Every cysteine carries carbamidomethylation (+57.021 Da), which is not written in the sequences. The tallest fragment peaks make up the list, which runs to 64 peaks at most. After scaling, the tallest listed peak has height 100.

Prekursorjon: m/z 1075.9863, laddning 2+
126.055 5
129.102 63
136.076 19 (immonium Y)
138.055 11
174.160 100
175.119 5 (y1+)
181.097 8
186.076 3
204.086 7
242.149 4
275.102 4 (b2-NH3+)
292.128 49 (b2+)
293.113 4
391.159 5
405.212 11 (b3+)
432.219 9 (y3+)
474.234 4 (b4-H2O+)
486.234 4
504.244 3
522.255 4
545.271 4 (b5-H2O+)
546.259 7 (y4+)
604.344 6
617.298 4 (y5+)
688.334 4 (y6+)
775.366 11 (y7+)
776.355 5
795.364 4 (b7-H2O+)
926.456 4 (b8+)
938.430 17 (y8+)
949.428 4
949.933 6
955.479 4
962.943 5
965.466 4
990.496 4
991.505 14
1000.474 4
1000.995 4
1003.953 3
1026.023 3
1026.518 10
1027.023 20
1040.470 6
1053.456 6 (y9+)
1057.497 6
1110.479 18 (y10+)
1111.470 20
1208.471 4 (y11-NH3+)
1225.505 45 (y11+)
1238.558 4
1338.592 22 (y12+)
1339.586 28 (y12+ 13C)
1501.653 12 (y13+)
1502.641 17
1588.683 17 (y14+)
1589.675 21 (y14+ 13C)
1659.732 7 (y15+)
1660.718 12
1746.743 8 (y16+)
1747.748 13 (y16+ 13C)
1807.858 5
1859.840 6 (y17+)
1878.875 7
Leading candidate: YQLSASYLN(+0.98)GDYSAANQER, probability 0.98
Modified residues: deamidation on N9
Molecular formula: C92H135N25O35
Calculated mass: 2149.9552 Da
Intensity explained: 48%
Backbone bonds with an ion: 16 of 18
Precursor neutral mass: 2149.958 Da

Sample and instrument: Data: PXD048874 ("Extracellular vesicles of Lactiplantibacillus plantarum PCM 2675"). Sample conditions: organism: Lactiplantibacillus plantarum; strain: PCM 2675; material: extracellular vesicles; medium: MRS agar. Proteins were digested with trypsin. Instrument = Q Exactive HF.